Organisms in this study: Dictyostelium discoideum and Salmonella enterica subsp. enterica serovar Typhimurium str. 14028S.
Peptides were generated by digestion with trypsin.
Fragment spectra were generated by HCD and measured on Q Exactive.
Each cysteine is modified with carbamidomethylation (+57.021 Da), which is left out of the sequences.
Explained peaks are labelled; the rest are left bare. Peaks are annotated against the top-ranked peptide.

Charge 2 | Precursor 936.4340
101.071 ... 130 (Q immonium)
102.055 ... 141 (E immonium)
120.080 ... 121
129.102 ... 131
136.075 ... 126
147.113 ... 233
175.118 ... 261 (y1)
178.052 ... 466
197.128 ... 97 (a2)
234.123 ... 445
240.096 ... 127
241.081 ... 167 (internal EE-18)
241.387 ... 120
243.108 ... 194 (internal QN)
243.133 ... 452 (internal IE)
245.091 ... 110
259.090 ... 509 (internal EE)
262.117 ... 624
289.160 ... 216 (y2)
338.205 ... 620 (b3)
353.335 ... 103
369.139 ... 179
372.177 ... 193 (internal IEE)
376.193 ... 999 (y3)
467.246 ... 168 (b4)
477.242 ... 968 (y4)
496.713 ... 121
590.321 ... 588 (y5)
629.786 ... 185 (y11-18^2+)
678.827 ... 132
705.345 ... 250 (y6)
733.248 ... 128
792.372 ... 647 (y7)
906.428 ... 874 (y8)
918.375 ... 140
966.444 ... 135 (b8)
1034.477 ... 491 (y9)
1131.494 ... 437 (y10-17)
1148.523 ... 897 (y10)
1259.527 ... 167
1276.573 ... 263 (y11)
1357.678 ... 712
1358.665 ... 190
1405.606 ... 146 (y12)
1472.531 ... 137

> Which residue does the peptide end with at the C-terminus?
R (arginine).

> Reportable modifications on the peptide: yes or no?
Yes, it carries cyclisation to pyroglutamate on the N-terminus.

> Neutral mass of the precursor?
Result 1870.853 Da; calc: (m/z − 1.00728) × 2.

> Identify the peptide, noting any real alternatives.
(pyro)-QLIEEQNQNSDLTSNR
Probability correct: 90%

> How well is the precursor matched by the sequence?
We calculate m/z 936.4401, so the error is -6.5 ppm.

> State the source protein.
Lamin-like protein (lmnB, Q54HI5, Dictyostelium discoideum), residues 188 to 203.

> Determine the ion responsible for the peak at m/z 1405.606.
The ion y12 gives the peak at m/z 1405.606; it corresponds to the last 12 residues (EQNQNSDLTSNR), charge 1+.

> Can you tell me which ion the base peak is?
You are looking at y3 at m/z 376.193, which corresponds to the last 3 residues (SNR), charge 1+.